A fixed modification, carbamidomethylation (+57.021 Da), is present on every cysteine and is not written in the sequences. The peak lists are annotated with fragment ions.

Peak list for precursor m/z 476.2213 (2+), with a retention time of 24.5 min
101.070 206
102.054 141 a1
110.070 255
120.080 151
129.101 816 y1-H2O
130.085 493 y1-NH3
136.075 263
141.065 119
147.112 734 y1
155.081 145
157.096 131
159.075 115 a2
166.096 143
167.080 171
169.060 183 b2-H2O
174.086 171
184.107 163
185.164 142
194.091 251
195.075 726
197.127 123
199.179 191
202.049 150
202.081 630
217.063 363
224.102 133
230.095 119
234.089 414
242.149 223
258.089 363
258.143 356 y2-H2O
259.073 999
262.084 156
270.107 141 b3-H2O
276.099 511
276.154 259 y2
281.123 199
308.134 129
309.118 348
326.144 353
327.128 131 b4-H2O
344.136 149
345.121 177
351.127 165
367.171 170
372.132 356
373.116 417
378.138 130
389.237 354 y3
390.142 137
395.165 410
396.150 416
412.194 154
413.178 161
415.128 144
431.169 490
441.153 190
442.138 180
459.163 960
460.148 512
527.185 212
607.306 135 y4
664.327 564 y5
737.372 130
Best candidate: EGTGW[Dioxidation]LEK
Confidence: very likely
Mods: dioxidation on W5; Calculated mass: 950.4345 Da; Matched intensity: 24%; Organism: Flavobacterium johnsoniae; Residues the ladder does not order: E1-T3

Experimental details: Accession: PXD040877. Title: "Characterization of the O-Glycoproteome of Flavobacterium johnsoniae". This one is from Flavobacterium johnsoniae UW101. Conditions of this sample: strain: UW101; material: soluble fraction; extract: SDS-PAGE gel bands, trypsin digest. The proteins had been digested by trypsin. Measured on Orbitrap Fusion Lumos.